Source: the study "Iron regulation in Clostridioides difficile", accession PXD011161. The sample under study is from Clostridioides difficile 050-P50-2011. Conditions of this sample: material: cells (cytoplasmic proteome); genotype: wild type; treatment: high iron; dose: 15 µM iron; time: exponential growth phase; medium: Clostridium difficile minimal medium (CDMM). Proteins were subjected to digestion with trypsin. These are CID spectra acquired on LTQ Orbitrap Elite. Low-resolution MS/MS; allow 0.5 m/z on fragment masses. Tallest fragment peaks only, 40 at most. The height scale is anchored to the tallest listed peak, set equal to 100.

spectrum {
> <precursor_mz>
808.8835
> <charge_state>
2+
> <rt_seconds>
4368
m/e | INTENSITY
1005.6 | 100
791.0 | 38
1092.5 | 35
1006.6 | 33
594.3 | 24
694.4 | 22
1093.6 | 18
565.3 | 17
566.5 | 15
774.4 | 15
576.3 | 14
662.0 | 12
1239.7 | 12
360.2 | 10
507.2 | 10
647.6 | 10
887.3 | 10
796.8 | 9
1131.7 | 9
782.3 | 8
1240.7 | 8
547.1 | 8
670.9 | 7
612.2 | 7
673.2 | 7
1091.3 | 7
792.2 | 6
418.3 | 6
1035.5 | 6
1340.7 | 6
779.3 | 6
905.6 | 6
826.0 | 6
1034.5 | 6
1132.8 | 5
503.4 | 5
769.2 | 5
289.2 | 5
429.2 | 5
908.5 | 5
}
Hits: {"EFTFSPTLEFENR": "near certain, 99%"}
Mods: none | Formula: C74H105N17O24 | Calculated mass: 1615.7518 Da | Mass error: +0.4 ppm | Explained intensity: 67% | Bond coverage: 9 of 12 | Stretches of unproven order: E1-F2, T7-L8, N12-R13
Ions assigned: 289.2 [y2], 418.3 [y3], 565.3 [y4], 694.4 [y5], 908.5 [y7], 1005.6 [y8], 503.4 [y8 2+], 1092.5 [y9], 1239.7 [y10], 1340.7 [y11], 670.9 [y11 2+], 612.2 [b5], 662.0 [y11-H2O 2+], 360.2 [b3-H2O], 507.2 [b4-H2O], 594.3 [b5-H2O], 905.6 [b8-H2O], 1034.5 [b9-H2O], 1035.5 [b9-NH3], 1006.6 [y8 isotope], 1093.6 [y9 isotope], 1240.7 [y10 isotope]